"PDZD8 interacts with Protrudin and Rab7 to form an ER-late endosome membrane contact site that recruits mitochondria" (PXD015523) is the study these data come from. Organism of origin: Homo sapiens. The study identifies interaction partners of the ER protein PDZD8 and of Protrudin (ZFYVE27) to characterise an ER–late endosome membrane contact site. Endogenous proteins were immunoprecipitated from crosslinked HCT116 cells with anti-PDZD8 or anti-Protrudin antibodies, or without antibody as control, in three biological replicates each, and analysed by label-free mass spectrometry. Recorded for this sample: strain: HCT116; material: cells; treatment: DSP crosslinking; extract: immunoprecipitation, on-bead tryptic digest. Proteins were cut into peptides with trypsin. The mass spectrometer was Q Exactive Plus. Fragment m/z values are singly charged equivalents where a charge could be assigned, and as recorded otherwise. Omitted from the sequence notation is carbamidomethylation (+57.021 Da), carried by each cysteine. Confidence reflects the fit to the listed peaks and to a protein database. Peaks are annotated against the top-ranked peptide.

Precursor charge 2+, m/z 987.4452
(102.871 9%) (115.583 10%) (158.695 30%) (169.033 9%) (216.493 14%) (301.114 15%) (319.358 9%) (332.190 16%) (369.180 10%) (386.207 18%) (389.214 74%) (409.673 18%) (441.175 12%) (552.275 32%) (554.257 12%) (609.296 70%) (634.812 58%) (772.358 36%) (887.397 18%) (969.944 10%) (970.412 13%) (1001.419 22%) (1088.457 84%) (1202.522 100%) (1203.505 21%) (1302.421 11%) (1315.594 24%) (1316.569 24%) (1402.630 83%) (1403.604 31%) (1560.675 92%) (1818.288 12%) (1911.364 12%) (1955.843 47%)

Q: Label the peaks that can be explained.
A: 332.190: y3+, 389.214: y4+, 552.275: y5+, 609.296: y6+, 772.358: y7+, 887.397: y8+, 1001.419: y9+, 1088.457: y10+, 1315.594: y12+, 1402.630: y13+, 1560.675: y15+, 1202.522: b13+, 554.257: b7-H2O+, 301.114: int(GGDA), 441.175: int(YGYG)

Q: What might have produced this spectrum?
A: IGGDAGTSLNSNDYGYGGQK, probability 0.99

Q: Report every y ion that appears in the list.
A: y3, y4, y5, y6, y7, y8, y9, y10, y12, y13 and y15.

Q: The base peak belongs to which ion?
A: Assignment for m/z 1202.522: b13+, i.e. the first 13 residues (IGGDAGTSLNSND), charge 1+.